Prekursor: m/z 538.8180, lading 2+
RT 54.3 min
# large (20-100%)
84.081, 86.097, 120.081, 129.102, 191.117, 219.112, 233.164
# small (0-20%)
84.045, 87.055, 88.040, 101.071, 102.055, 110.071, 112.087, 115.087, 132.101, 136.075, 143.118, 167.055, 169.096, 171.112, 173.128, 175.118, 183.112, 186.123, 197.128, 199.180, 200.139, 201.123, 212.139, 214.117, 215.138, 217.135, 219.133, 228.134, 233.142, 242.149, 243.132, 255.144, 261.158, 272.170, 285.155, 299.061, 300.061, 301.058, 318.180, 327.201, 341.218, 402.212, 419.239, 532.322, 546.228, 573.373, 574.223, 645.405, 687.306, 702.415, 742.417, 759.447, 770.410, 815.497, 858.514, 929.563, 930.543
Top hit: FAVNLIFPR (confidence 99%)
Mods: none
Molecular formula: C53H81N13O11
Precursor mass error: +3.3 ppm
Matched intensity: 68%
Backbone bonds with an ion: 7 of 8
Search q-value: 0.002
Source protein: Transmembrane glycoprotein NMB (GPNMB, Q14956)
Protein positions: 96-104
Protein's organism: Homo sapiens
Neutral mass: 1075.621 Da
Residues whose order the peaks leave open: F1-A2
Fragment matches: 175.118 [y1], 272.170 [y2], 419.239 [y3], 532.322 [y4], 645.405 [y5], 759.447 [y6], 858.514 [y7], 219.112 [b2], 318.180 [b3], 255.144 [y2-NH3], 402.212 [y3-NH3], 742.417 [y6-NH3], 191.117 [a2], 143.118 [int(AV-CO)], 171.112 [int(AV)], 186.123 [int(VN-CO)], 200.139 [int(NL-CO)], 214.117 [int(VN)], 228.134 [int(NL)], 233.164 [int(IF-CO)], 261.158 [int(IF)], 285.155 [int(AVN)], 327.201 [int(VNL)], 341.218 [int(NLI)], 86.097 [imm(L/I)], 87.055 [imm(N)], 112.087 [imm(R-NH3)], 120.081 [imm(F)]

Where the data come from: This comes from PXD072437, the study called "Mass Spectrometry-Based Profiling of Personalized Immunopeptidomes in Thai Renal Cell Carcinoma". The sample was sourced from Homo sapiens. Conditions of this sample: material: kidney tumour tissue; clinical group: renal cell carcinoma; extract: HLA class I immunopeptides (W6/32 immunoprecipitation); fraction: 8. No digest: the peptides were measured without adding a protease. Recorded on Q Exactive HF.